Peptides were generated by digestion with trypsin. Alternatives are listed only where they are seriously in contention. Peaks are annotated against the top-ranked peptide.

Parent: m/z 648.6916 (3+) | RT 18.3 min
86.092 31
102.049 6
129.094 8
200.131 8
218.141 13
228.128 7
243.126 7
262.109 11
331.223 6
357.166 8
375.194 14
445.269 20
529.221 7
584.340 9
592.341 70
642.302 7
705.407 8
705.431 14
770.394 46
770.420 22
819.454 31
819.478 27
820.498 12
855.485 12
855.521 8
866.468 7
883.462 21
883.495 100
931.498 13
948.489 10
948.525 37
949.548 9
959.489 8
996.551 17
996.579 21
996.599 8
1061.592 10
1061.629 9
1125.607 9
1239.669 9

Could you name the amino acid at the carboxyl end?
Lysine (K)

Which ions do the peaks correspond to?
m/z 445.269: y4
m/z 592.341: y5
m/z 705.431: y6
m/z 819.478: y7
m/z 948.525: y8
m/z 1061.592: y9
m/z 584.340: b5
m/z 770.394: b7
m/z 883.495: b8
m/z 996.579: b9
m/z 1125.607: b10
m/z 1239.669: b11
m/z 931.498: y8-NH3
m/z 866.468: b8-NH3

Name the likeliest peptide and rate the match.
KIINDEGLLENIFNLAK (high)

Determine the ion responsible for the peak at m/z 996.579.
That peak, m/z 996.579, is b9: the first 9 residues (KIINDEGLL), charge 1+.

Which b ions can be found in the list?
b5, b7, b8, b9, b10 and b11.